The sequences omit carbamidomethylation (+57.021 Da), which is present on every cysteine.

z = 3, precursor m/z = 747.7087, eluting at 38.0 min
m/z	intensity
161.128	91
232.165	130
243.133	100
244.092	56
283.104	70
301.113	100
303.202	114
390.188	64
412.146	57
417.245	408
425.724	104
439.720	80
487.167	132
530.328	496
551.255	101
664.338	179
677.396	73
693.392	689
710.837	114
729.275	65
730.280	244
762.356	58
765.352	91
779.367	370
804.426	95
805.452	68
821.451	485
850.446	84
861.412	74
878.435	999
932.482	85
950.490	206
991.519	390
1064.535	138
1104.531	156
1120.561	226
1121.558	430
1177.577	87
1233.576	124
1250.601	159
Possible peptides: no reliable match
Neutral mass: 2240.104 Da

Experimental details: The proteins underwent trypsin digestion. MS/MS on Orbitrap Fusion Lumos, fragmentation by HCD.